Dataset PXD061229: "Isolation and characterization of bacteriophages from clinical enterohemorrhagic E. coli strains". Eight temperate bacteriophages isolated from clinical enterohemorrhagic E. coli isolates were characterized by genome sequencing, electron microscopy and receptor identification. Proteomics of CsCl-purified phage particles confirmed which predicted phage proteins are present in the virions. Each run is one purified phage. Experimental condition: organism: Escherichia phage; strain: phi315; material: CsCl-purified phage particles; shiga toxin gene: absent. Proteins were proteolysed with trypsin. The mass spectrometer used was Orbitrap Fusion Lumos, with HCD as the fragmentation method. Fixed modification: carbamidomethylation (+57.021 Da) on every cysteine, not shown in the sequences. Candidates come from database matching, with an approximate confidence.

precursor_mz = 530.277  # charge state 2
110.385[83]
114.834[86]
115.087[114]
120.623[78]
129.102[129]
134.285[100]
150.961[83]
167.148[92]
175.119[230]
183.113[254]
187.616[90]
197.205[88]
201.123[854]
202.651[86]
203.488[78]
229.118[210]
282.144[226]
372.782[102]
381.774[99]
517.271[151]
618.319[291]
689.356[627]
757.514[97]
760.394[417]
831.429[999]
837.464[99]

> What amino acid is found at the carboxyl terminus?
Arginine, i.e. R.

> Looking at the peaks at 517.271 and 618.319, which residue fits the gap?
With a residue mass of 101.048, threonine (T) matches the gap of 101.048.

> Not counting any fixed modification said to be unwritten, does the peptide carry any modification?
Nope.

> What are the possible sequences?
EVAAATNIDR (prob. 99%)

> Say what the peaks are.
175.119 (y(1)), 201.123 (a(2)), 229.118 (b(2)), 282.144 (b(3)-18), 517.271 (y(4)), 618.319 (y(5)), 689.356 (y(6)), 760.394 (y(7)), 831.429 (y(8))

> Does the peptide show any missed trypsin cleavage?
Missed sites: 0.

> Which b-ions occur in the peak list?
b2.

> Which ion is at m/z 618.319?
m/z 618.319 = y(5); the last 5 residues (TNIDR), charge 1+.